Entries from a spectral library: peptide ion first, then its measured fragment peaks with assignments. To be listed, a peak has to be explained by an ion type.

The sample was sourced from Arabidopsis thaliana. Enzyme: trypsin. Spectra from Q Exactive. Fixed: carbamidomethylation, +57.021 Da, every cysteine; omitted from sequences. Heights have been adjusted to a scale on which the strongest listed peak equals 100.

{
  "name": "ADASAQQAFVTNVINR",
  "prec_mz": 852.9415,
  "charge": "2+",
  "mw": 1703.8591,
  "mzs": [345.147, 398.167, 402.255, 416.184, 501.315, 526.220, 544.232, 615.366, 636.346, 654.282, 672.292, 716.411, 725.317, 743.334, 815.481, 844.431, 890.406, 945.527, 962.547, 1016.565, 1033.584, 1144.612, 1161.641, 1272.681, 1289.703, 1343.712, 1360.741, 1447.770],
  "intensities": [6, 9, 9, 7, 5, 4, 6, 10, 9, 3, 7, 44, 4, 6, 43, 3, 3, 6, 81, 5, 95, 22, 100, 26, 61, 6, 26, 8],
  "assignment": ["b4", "b5-H2O", "y3", "b5", "y4", "b6-H2O", "b6", "y5", "y11-H2O^2", "b7-H2O", "b7", "y6", "b8-H2O", "b8", "y7", "precursor-NH3^2", "b9", "y8-NH3", "y8", "y9-NH3", "y9", "y10-NH3", "y10", "y11-NH3", "y11", "y12-NH3", "y12", "y13"]
}
Match probability: 99%

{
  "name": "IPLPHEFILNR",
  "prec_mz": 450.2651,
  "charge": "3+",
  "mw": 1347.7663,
  "mzs": [464.757, 513.278, 515.330, 561.302, 662.395, 791.439, 928.497, 1025.557],
  "intensities": [52, 100, 31, 9, 26, 43, 20, 51],
  "assignment": ["y7^2", "y8^2", "y4", "y9-NH3^2", "y5", "y6", "y7", "y8"]
}
Match probability: 99%